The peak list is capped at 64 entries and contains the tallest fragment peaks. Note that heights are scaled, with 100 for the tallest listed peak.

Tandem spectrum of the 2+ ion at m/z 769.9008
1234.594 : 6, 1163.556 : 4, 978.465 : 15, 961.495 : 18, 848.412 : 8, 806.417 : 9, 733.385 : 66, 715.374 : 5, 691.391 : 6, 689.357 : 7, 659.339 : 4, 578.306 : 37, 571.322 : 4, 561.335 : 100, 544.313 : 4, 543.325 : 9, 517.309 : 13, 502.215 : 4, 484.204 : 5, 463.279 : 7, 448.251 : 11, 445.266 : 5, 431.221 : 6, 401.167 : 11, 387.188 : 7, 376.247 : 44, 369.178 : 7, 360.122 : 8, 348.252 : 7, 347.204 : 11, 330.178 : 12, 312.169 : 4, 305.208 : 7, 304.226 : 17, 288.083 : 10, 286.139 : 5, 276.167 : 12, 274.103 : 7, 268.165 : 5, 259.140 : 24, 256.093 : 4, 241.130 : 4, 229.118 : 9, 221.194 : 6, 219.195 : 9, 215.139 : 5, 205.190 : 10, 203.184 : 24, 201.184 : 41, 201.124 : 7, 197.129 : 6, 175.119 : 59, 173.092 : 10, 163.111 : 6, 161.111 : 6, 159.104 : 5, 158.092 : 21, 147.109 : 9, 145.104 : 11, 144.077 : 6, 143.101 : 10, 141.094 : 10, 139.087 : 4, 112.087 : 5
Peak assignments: 112.087 (imm R-NH3) | 158.092 (y1-NH3) | 173.092 (int. TA) | 175.119 (y1) | 197.129 (int. LT-H2O) | 201.124 (int. DL-CO) | 215.139 (int. LT) | 229.118 (int. DL) | 259.140 (y2-NH3) | 276.167 (y2) | 286.139 (int. LDG) | 288.083 (int. DGD) | 305.208 (intact tag) | 330.178 (y3-NH3) | 347.204 (y3) | 348.252 (a1) | 376.247 (b1) | 387.188 (int. GDLT) | 401.167 (int. DLDG) | 431.221 (y4-NH3) | 448.251 (y4) | 463.279 (b2) | 543.325 (y5-H2O) | 544.313 (y5-NH3) | 561.335 (y5) | 578.306 (b3) | 659.339 (y6-NH3) | 691.391 (b4) | 715.374 (y7-H2O) | 733.385 (y7) | 806.417 (b5) | 848.412 (y8) | 961.495 (y9) | 978.465 (b7) | 1163.556 (y11)
Top hit: [iTRAQ8plex]-ASDLDGDLTATR (0.99)
PTMs: an iTRAQ 8-plex tag on the N-terminus; Precursor error: -1.3 ppm; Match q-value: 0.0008; Precursor neutral mass: 1537.787 Da; Stretches of unproven order: G6-D7

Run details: Taxon: Rattus rattus. Sample conditions: material: INS-1E insulinoma cells; strain: INS-1E. The protease here was trypsin. Spectra were acquired by HCD fragmentation; the instrument was LTQ Orbitrap Velos.